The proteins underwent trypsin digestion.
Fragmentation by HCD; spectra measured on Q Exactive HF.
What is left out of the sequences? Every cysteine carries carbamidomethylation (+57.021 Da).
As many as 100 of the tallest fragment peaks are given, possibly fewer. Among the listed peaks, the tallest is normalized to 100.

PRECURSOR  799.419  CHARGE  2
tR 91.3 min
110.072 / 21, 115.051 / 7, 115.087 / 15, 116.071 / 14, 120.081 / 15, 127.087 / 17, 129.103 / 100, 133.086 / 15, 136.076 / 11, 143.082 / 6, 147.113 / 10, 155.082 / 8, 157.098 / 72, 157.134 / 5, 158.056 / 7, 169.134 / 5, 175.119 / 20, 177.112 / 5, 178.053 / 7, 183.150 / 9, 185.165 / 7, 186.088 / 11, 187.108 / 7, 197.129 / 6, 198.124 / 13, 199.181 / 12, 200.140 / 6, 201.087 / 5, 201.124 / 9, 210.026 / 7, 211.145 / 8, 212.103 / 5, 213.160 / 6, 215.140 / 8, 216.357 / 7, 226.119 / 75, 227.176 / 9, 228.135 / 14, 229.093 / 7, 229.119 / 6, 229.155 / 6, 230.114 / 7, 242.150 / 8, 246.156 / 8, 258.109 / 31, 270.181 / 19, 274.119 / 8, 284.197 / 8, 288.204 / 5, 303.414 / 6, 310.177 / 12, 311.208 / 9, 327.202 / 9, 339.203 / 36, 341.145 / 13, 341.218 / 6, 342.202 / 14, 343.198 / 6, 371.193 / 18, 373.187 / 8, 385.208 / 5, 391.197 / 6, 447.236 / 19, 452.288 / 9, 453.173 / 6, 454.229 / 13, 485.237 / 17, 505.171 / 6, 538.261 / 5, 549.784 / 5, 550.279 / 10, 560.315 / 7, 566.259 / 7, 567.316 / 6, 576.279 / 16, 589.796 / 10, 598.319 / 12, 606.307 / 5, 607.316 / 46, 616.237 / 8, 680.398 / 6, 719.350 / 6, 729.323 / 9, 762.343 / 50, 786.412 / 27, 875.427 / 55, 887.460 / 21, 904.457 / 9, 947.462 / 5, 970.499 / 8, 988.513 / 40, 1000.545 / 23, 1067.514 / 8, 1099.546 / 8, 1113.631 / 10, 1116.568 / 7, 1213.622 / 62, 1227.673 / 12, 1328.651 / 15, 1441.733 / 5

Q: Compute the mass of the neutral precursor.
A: With 1.00728 as the proton mass, (m/z − 1.00728) × 2 = 1596.823 Da.

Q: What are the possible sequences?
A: [Carbamyl]-ILDPQIIGEEHYK, probability 90%

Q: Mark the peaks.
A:
m/z 110.072: imm H
m/z 129.103: a1
m/z 136.076: imm Y
m/z 147.113: y1
m/z 157.098: b1
m/z 198.124: internal-PQ-CO
m/z 199.181: internal-II-CO
m/z 201.124: internal-LD-CO
m/z 226.119: internal-PQ
m/z 227.176: internal-II
m/z 229.119: internal-LD
m/z 242.150: internal-QI
m/z 270.181: b2
m/z 284.197: internal-IIG
m/z 310.177: y2
m/z 339.203: internal-PQI
m/z 341.145: internal-DPQ
m/z 385.208: b3
m/z 447.236: y3
m/z 452.288: internal-PQII
m/z 453.173: internal-GEEH
m/z 454.229: internal-LDPQ
m/z 549.784: y9-H2O 2+
m/z 550.279: y9-NH3 2+
m/z 576.279: y4
m/z 607.316: y10 2+
m/z 762.343: y6
m/z 875.427: y7
m/z 970.499: y8-H2O
m/z 988.513: y8
m/z 1099.546: y9-NH3
m/z 1116.568: y9
m/z 1213.622: y10
m/z 1328.651: y11
m/z 1441.733: y12

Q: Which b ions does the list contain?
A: b1, b2 and b3.